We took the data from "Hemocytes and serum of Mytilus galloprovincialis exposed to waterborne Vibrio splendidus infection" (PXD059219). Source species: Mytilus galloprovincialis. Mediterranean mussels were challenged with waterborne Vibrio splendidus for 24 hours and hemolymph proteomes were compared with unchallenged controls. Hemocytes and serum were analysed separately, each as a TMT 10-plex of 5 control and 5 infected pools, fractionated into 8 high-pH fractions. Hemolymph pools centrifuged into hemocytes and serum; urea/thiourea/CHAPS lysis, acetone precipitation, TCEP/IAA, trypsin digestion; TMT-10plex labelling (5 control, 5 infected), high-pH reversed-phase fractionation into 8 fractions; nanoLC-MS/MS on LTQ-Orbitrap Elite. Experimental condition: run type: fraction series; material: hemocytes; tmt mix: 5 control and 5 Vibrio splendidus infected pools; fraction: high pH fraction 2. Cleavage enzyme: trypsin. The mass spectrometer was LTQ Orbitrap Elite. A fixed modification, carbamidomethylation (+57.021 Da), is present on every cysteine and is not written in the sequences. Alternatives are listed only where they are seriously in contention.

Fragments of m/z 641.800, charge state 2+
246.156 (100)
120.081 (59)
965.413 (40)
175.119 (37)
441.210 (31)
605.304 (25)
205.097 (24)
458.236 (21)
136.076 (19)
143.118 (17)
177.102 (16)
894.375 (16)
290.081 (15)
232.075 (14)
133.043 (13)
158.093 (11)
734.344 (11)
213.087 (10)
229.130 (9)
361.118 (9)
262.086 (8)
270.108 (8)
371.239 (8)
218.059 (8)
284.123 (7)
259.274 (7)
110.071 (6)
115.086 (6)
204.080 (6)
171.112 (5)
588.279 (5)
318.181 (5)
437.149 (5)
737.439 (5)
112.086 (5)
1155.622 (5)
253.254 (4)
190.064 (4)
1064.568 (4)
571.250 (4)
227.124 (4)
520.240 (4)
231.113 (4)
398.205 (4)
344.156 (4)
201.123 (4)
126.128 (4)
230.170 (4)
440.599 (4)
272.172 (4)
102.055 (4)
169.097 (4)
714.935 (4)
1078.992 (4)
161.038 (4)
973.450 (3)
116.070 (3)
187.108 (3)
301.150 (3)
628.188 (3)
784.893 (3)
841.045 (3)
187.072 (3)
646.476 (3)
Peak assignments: 175.12 [y1 +R], 246.16 [y2 +A], 458.24 [y4 +PD], 605.30 [y5 +F], 734.34 [y6 +E], 894.38 [y7 +C], 965.41 [y8 +A], 205.10 [b2 +FG], 318.18 [b3 +I], 158.09 [y1-NH3], 229.13 [y2-NH3], 344.16 [y3-NH3], 441.21 [y4-NH3], 588.28 [y5-NH3], 177.10 [a2], 143.12 [int GI-CO], 171.11 [int GI], 187.07 [int DA], 204.08 [int AC-CO], 213.09 [int PD], 232.08 [int AC], 262.09 [int CE-CO], 284.12 [int PDA], 290.08 [int CE], 361.12 [int ACE], 437.15 [int CEF], 102.06 [Imm-E], 112.09 [Imm-R-NH3], 120.08 [Imm-F], 133.04 [Imm-C(cam)]
Hits: {"FGIACEFPDAR": 0.99}
Mods: only the fixed ones; Molecular formula: C57H83N15O17S; Intensity explained: 77%; Neutral mass: 1281.585 Da